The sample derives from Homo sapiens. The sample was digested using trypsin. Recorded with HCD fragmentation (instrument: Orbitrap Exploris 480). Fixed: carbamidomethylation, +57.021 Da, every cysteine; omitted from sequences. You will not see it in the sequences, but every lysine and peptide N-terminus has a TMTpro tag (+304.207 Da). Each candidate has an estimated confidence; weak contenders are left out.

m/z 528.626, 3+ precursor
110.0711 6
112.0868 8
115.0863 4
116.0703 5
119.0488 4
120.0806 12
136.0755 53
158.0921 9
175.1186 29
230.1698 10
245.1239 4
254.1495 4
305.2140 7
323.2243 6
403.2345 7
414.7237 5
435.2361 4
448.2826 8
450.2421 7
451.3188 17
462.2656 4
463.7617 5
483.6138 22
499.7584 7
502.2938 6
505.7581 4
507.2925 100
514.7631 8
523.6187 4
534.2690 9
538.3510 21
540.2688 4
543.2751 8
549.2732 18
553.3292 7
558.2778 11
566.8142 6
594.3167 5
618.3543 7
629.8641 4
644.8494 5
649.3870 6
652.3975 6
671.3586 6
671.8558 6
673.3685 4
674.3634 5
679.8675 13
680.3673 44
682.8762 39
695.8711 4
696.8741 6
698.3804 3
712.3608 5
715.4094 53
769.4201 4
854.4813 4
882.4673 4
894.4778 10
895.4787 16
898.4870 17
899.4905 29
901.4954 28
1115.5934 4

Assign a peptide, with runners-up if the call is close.
M(ox)NFRPGVLSSR, 0.99

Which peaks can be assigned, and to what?
y1 175.1186; y4 462.2656; y6 618.3543; y7 715.4094; y10++ 566.8142; b4++ 435.2361; y1-NH3 158.0921; y2-NH3 245.1239; y7-NH3 698.3804; y8-NH3 854.4813; y10-NH3 1115.5934; b2-CH4SO 502.2938; parent-CH4SO+++ 507.2925; internal PGV 254.1495; immonium R-NH3 112.0868; immonium F 120.0806; tag ion 305.2140

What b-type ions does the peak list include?
b4.